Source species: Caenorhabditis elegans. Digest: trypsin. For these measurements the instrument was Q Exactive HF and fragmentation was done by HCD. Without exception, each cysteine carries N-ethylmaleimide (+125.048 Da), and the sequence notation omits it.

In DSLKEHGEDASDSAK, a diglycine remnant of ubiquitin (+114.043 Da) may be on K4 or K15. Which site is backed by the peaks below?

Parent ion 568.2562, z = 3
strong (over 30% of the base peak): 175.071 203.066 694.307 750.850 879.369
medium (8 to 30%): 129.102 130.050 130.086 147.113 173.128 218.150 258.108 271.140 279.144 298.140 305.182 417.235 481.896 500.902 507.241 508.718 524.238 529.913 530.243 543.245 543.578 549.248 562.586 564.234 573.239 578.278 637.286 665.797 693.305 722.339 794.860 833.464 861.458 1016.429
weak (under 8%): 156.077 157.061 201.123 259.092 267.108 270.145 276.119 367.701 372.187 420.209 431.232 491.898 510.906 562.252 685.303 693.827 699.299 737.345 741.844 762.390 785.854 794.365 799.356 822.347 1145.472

Placement on K4 fits y1 at 147.113, y3 at 305.182 and y10++ at 508.718; placement on K15 does not. The modification sits at K4, so the peptide is DSLK[GG]EHGEDASDSAK.

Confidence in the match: 0.99
Peak assignments: y1-H2O (129.102) | y1-NH3 (130.086) | y1 (147.113) | a2 (175.071) | y2-NH3 (201.123) | b2 (203.066) | y2 (218.150) | internal-EH (267.108) | b3-H2O (298.140) | y3 (305.182) | internal-K[GG]E (372.187) | y4 (420.209) | y13+++ (500.902) | y5 (507.241) | y10++ (508.718) | y14+++ (529.913) | precursor-H2O+++ (562.252) | precursor-H2O+++ 13C (562.586) | y11-H2O++ (564.234) | y11++ (573.239) | y6 (578.278) | y12-H2O++ (685.303) | y7 (693.305) | y12++ (694.307) | y13-H2O++ (741.844) | y13++ (750.850) | y14-NH3++ (785.854) | y14++ (794.365) | y8 (822.347) | y9 (879.369) | y10 (1016.429) | y11 (1145.472)